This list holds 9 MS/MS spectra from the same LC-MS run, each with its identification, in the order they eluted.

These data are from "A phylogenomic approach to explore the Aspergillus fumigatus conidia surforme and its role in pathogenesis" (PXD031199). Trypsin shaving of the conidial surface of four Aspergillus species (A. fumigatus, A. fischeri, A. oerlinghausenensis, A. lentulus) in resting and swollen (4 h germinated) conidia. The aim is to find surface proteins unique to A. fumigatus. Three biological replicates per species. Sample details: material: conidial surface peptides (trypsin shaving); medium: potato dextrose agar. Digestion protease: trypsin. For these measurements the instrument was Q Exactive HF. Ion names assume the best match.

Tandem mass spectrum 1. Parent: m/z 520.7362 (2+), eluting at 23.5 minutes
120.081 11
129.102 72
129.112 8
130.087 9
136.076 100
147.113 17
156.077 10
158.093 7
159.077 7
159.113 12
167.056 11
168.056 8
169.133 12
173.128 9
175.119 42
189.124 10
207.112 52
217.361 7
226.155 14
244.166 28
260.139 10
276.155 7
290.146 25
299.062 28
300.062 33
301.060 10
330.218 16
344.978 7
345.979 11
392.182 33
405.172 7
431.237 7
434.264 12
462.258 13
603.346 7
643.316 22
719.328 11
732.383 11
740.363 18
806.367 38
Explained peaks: 129.112 (imm R), 136.076 (imm Y), 158.093 (y1-NH3), 175.119 (y1), 207.112 (a2), 290.146 (y2), 405.172 (y3), 719.328 (y6), 806.367 (y7)
Putative IDs: {"AYSSNIDDR": 0.99}
Modifications: none
Chemical formula: C42H65N13O18
Calculated mass: 1039.4571 Da
Matched intensity: 38%
Stretches of unproven order: A1-Y2, S4-I6

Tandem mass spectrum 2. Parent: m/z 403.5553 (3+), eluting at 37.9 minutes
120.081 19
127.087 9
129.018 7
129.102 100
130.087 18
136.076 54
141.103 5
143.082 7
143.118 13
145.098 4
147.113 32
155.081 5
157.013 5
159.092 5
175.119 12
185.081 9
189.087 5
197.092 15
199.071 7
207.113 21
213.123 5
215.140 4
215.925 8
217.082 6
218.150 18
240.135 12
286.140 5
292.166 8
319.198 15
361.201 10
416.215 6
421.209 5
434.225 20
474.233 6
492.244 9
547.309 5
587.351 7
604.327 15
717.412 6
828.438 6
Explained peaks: 129.102 (y1-H2O), 130.087 (y1-NH3), 136.076 (imm Y), 147.113 (y1), 189.087 (internal DT-CO), 199.071 (internal DT-H2O), 207.113 (a2), 217.082 (internal DT), 218.150 (y2), 286.140 (internal GLD), 292.166 (internal YK), 319.198 (y3), 416.215 (y4-H2O), 421.209 (internal YKE), 434.225 (y4), 474.233 (b4-H2O), 492.244 (b4), 547.309 (y5), 604.327 (y6), 717.412 (y7), 828.438 (y8-H2O)
Putative IDs: {"AYKEIGLDTAK": 0.99}
Modifications: none
Chemical formula: C54H89N13O18
Calculated mass: 1207.6449 Da
Matched intensity: 69%
Stretches of unproven order: A1-E4

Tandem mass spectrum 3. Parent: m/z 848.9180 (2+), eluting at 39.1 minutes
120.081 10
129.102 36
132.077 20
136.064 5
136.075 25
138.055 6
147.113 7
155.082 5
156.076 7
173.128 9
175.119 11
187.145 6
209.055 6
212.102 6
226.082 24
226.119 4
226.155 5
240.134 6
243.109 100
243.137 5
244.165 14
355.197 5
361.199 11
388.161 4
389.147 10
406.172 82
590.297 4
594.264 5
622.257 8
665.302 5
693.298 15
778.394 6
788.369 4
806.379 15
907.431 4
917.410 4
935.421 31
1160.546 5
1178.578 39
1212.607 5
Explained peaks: 129.102 (y1-H2O), 136.075 (imm Y), 147.113 (y1), 155.082 (internal PG), 226.082 (b2-NH3), 226.155 (y2-H2O), 243.109 (b2), 244.165 (y2), 355.197 (y3-H2O), 388.161 (b3-H2O), 389.147 (b3-NH3), 406.172 (b3), 1178.578 (y12)
Putative IDs: {"NQYIPGSGEGHALEPK": 0.90}
Modifications: none
Chemical formula: C74H113N21O25
Calculated mass: 1695.8216 Da
Matched intensity: 61%
Stretches of unproven order: N1-Q2, P5-E14

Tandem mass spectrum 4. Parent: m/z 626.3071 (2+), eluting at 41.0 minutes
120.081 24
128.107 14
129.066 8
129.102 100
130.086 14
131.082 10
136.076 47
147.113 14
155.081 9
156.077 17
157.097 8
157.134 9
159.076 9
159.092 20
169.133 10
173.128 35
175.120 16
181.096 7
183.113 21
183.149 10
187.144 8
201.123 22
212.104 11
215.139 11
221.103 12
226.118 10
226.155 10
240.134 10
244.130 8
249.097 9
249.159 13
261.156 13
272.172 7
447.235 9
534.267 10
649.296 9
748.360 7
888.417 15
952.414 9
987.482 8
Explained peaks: 129.102 (y1-H2O), 130.086 (y1-NH3), 147.113 (y1), 159.092 (imm W), 173.128 (a2), 183.113 (b2-H2O), 201.123 (b2), 244.130 (y2-NH3), 261.156 (y2), 447.235 (y3), 534.267 (y4), 649.296 (y5), 748.360 (y6), 888.417 (y8-CH4SO), 952.414 (y8)
Putative IDs: {"VTVGM(ox)VDSWNK": 0.99}
Modifications: oxidation on M5
Chemical formula: C54H86N14O18S
Calculated mass: 1250.5965 Da
Matched intensity: 50%
Stretches of unproven order: V1-T2, G4-M5

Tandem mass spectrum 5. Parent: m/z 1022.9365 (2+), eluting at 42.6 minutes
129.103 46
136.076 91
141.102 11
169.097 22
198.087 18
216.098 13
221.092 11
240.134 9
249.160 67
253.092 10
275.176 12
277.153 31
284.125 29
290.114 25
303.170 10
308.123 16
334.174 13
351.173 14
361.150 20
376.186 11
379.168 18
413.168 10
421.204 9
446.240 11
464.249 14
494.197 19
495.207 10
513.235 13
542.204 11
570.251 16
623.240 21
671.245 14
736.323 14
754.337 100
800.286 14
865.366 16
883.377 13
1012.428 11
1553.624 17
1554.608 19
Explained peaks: 136.076 (imm Y), 141.102 (internal AP-CO), 169.097 (internal AP), 198.087 (internal GSA-H2O), 216.098 (internal GSA), 221.092 (internal YG), 240.134 (internal APA), 249.160 (a2), 253.092 (internal HD), 277.153 (b2), 284.125 (internal PAD), 290.114 (internal YGS-H2O), 308.123 (internal YGS), 334.174 (b3), 413.168 (internal PADE), 421.204 (b4), 494.197 (internal PSGHD), 513.235 (y4), 570.251 (y5), 623.240 (internal PSGHDE), 736.323 (y7-H2O), 754.337 (y7), 865.366 (y8-H2O), 883.377 (y8), 1012.428 (y9), 1553.624 (y14)
Putative IDs: {"LYGSAPADEEEEPSGHDEL": 0.99}
Modifications: none
Chemical formula: C86H125N21O37
Calculated mass: 2043.8545 Da
Matched intensity: 74%
Stretches of unproven order: L1-Y2, P6-E10, P13-S14, H16-L19

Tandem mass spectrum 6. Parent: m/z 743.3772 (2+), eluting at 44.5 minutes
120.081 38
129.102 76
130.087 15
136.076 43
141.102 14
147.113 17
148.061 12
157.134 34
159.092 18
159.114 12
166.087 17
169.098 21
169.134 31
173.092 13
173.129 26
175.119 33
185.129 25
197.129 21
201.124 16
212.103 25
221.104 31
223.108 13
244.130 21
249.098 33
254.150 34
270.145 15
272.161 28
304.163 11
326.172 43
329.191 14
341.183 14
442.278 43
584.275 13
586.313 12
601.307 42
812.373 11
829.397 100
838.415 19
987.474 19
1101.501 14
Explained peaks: 157.134 (a2), 175.119 (y1), 185.129 (b2), 254.150 (b3-H2O), 272.161 (b3), 584.275 (y5-NH3), 601.307 (y5), 812.373 (y7-NH3), 829.397 (y7), 987.474 (y9), 1101.501 (y10)
Putative IDs: {"ALSLNGTPMPNTNR": 0.99}
Modifications: none
Chemical formula: C61H104N20O21S
Calculated mass: 1484.7406 Da
Matched intensity: 34%
Stretches of unproven order: A1-L2, G6-T7, P8-M9, P10-N13

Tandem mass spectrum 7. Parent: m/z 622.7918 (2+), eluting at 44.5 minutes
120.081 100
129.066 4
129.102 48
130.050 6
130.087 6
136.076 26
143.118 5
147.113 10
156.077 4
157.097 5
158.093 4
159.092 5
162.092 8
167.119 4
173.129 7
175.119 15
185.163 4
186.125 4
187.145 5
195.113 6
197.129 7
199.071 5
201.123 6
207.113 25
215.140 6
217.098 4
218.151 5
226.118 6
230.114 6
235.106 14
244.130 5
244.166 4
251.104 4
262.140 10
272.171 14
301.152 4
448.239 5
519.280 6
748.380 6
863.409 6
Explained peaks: 120.081 (imm F), 129.102 (y1-H2O), 130.087 (y1-NH3), 147.113 (y1), 207.113 (a2), 217.098 (b2-H2O), 230.114 (internal TQ), 235.106 (b2), 244.130 (y2-H2O), 262.140 (y2), 301.152 (internal TQA), 448.239 (y4), 519.280 (y5), 748.380 (y7), 863.409 (y8)
Putative IDs: {"FSFDTQASVDK": 0.99}
Modifications: none
Chemical formula: C55H81N13O20
Calculated mass: 1243.5721 Da
Matched intensity: 60%
Stretches of unproven order: F1-S2, T5-Q6, S8-V9

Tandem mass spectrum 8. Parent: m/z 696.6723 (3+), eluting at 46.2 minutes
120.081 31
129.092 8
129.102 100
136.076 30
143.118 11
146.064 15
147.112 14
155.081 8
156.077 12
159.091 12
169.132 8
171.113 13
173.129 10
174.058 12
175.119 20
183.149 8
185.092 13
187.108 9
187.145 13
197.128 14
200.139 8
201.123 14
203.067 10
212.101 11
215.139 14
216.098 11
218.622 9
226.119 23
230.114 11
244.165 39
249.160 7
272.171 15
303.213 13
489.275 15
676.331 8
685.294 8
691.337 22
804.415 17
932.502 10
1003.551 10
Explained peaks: 129.102 (y1-H2O), 146.064 (a1), 147.112 (y1), 174.058 (b1), 303.213 (y2), 489.275 (y4), 691.337 (y6), 804.415 (y7), 1003.551 (y9)
Putative IDs: {"(ac)-MDPQTQNDIAKLSDADRK": 0.90}
Modifications: acetylation on the N-terminus
Chemical formula: C85H142N26O33S
Calculated mass: 2086.9953 Da
Matched intensity: 34%
Stretches of unproven order: D2-I9, A10-K11, S13-D14, A15-D16

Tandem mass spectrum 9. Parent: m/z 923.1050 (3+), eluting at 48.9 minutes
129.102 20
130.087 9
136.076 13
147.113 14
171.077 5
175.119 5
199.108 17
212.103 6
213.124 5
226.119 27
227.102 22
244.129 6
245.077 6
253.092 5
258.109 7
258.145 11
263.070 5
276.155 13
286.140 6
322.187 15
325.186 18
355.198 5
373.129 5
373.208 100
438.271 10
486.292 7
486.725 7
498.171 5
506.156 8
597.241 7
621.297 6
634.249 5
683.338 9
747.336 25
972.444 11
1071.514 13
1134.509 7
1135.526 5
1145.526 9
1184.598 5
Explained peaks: 129.102 (y1-H2O), 130.087 (y1-NH3), 136.076 (imm Y), 147.113 (y1), 199.108 (internal PE-CO), 226.119 (internal PQ), 227.102 (internal PE), 244.129 (internal DK), 245.077 (internal ED), 258.109 (internal EQ), 258.145 (y2-H2O), 263.070 (b2), 276.155 (y2), 325.186 (internal PQV), 355.198 (y3-H2O), 373.208 (y3), 438.271 (internal LPQV), 486.292 (y4), 486.725 (b8++), 506.156 (b4), 634.249 (b5), 683.338 (b6-CH4SO), 747.336 (b6), 972.444 (b8), 1071.514 (b9), 1145.526 (y10), 1184.598 (b10)
Putative IDs: {"M(ox)DQDKLPQVISTSYGEDEQTIPEK": 0.99}
Modifications: oxidation on M1
Chemical formula: C117H187N29O46S
Calculated mass: 2766.2906 Da
Matched intensity: 83%
Source protein: Tripeptidyl-peptidase sed2 (sed2, Q70J59)
Stretches of unproven order: M1-D2, Q3-D4, P7-Q8, S11-Y14, G15-T20